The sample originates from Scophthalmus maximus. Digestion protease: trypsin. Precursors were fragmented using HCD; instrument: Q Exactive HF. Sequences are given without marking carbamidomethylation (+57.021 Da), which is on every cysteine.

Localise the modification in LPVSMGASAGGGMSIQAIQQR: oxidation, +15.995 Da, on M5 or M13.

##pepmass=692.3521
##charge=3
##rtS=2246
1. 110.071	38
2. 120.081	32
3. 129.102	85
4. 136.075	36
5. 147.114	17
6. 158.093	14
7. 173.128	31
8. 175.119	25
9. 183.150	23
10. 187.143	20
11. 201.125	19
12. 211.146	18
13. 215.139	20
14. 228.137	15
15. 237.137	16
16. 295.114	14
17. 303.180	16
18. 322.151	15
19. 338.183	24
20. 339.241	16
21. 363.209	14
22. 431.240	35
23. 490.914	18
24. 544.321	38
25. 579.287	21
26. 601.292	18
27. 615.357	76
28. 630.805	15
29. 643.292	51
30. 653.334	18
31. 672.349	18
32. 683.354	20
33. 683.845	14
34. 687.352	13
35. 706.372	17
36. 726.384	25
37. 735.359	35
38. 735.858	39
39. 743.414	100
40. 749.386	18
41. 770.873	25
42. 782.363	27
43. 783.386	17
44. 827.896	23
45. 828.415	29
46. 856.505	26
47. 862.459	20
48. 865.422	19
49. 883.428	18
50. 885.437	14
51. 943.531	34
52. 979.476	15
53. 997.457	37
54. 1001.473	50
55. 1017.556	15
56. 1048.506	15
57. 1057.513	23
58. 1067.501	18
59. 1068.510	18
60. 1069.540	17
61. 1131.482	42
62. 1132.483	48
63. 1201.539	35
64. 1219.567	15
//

M5, not M13, is consistent with b6 at 601.292, b7 at 672.349 and b12 at 1001.473. The site turns out to be M5: LPVSM(+15.99)GASAGGGMSIQAIQQR.

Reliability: fairly confident
Other candidates: LPVSMGASAGGGM(+15.99)SIQAIQQR - doubtful
Fragment ions for the first candidate: 158.09 y1-17; 175.12 y1; 183.15 a2; 211.15 b2; 303.18 y2; 431.24 y3; 544.32 y4; 601.29 b6; 615.36 y5; 672.35 b7; 726.38 y6-17; 743.41 y6; 856.51 y7; 883.43 y18^2+; 943.53 y8; 1001.47 b12; 1201.54 b14-18; 1219.57 b14